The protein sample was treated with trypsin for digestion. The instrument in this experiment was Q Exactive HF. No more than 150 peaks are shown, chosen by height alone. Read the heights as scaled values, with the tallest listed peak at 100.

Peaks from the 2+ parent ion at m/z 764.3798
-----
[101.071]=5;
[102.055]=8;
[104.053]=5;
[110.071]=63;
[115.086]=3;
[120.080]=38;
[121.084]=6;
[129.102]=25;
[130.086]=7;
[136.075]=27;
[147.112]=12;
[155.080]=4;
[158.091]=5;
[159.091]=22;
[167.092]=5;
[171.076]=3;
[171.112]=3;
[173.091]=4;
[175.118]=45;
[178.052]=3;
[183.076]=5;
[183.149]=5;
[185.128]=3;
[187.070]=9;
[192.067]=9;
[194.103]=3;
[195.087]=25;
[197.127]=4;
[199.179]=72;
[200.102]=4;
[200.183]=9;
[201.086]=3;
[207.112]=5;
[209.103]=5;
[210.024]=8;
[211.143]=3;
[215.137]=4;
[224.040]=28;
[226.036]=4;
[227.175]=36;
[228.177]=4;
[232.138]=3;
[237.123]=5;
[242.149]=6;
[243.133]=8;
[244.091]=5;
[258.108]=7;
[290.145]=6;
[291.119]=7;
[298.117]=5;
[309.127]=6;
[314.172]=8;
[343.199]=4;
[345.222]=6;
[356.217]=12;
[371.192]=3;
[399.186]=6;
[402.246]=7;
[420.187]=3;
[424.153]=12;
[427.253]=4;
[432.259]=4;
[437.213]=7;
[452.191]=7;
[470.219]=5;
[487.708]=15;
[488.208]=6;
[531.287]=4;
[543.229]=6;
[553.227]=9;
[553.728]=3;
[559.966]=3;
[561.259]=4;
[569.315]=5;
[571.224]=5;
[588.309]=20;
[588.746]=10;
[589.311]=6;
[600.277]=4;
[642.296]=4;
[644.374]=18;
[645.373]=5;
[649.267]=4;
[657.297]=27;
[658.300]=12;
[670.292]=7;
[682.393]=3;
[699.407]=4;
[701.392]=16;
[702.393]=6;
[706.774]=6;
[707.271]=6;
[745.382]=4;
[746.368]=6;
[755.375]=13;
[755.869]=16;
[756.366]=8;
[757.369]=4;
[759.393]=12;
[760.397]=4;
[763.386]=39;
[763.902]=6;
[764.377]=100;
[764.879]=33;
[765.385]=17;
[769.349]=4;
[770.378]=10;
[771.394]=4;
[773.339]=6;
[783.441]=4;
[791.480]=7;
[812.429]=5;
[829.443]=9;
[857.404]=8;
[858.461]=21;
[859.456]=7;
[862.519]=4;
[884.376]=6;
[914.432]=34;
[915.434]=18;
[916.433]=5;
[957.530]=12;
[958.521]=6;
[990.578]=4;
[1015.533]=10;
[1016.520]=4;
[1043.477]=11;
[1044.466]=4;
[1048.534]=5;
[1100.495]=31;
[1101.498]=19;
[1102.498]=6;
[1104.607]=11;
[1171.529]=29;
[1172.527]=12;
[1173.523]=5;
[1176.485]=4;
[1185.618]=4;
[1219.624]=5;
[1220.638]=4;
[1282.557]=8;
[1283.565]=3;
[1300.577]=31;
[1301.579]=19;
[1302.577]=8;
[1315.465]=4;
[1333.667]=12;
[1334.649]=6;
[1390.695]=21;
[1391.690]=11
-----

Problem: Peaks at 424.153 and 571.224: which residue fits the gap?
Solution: The gap is 147.071, which matches phenylalanine (F), residue mass 147.068.

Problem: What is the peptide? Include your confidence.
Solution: HGNDFVVDAVEAVR
Certainty: 99%

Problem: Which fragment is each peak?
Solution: imm E 102.055, imm H 110.071, imm F 120.080, imm F M+1 121.084, y1-NH3 158.091, a2 167.092, y1 175.118, b2 195.087, b3-H2O 291.119, b3 309.127, internal VVD 314.172, y3 345.222, y7-H2O++ 371.192, b4 424.153, a5 543.229, b5 571.224, a6 642.296, y6 644.374, y6 M+1 645.373, b6 670.292, p-H2O++ 755.375, p-NH3++ 755.869, p-NH3++ M+1 756.366, y7 759.393, y7 M+1 760.397, p++ 764.377, p++ M+1 764.879, p++ M+2 765.385, b7 769.349, y8 858.461, b8 884.376, y9 957.530, y10 1104.607, y11 1219.624, y12 1333.667, y13 1390.695, y13 M+1 1391.690
Probably co-isolated: LIEAGEGSLGYFDR (2+), giving b2 227.175, y2 290.145, b3 356.217, b4 427.253, y3 437.213, y4 600.277, y5 657.297, b8 757.369, y6 770.378, y7 857.404, y8 914.432, y9 1043.477, y10 1100.495, y11 1171.529, y12 1300.577